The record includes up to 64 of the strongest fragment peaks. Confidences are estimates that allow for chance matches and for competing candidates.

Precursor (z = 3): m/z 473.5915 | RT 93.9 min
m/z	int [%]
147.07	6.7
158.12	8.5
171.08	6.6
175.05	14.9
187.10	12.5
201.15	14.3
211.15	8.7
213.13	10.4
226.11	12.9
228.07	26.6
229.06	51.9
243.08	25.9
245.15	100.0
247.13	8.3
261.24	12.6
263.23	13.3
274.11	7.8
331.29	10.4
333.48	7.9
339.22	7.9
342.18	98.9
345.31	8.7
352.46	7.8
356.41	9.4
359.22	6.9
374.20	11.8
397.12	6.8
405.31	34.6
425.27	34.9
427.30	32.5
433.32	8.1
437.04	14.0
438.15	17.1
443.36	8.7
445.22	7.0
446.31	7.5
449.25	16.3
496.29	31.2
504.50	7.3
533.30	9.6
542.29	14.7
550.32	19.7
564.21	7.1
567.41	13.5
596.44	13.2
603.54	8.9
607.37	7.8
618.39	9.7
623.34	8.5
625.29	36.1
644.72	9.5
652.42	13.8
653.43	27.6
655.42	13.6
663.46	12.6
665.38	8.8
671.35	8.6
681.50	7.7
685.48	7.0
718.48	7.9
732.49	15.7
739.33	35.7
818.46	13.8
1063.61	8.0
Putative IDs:
- LNKPNINEAFMK (very high, 99%)
Formula: C63H103N17O18S
Mass error: +9.8 ppm
Share of listed intensity explained: 27%
Precursor neutral mass: 1417.753 Da
Order not shown by the fragments: P4-N5, F10-M11
Marked peaks: 625.29 -> y5, 739.33 -> y6, 425.27 -> y3, 496.29 -> y4, 653.43 -> y11++, 228.07 -> b2, 550.32 -> b5-NH3, 567.41 -> b5, 596.44 -> y10++, 213.13 -> y3++, 211.15 -> b2-NH3, 1063.61 -> y9, 339.22 -> b3-NH3, 607.37 -> y5-H2O, 147.07 -> y1

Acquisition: The sample was sourced from Leishmania donovani. The proteins underwent trypsin digestion. The mass spectrometer used for acquisition was LTQ Orbitrap Velos. Fragment tolerance: 0.5 m/z.